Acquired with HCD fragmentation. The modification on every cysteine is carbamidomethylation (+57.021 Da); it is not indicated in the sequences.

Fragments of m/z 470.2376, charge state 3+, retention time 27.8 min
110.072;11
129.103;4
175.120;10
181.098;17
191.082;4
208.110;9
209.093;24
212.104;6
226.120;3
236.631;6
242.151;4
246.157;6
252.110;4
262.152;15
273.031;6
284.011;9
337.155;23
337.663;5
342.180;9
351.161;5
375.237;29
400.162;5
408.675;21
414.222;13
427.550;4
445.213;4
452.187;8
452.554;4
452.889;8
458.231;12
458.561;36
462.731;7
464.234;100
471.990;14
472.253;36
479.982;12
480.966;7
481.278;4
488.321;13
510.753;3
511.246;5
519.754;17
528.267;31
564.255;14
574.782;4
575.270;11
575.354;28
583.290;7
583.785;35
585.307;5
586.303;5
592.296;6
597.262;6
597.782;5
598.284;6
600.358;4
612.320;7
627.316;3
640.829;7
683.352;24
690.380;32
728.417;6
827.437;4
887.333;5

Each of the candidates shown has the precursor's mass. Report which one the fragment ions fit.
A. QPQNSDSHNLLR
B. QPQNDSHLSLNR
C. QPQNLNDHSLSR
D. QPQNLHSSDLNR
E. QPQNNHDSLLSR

(E)

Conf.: 99%
Explained peaks: imm(H) at 110.072, y1 at 175.120, b2-H2O at 208.110, b2-NH3 at 209.093, b2 at 226.120, int NH at 252.110, y2 at 262.152, b3-NH3 at 337.155, b6-H2O++ at 351.161, y3 at 375.237, b7-H2O++ at 408.675, y7++ at 414.222, y11+++ at 427.550, b8-H2O++ at 452.187, y8-NH3++ at 462.731, parent-H2O+++ at 464.234, y4 at 488.321, y9-NH3++ at 519.754, y9++ at 528.267, b5-H2O at 564.255, y5 at 575.354, y10-H2O++ at 583.290, y10-NH3++ at 583.785, y10++ at 592.296, y11++ at 640.829, y6 at 690.380, y7 at 827.437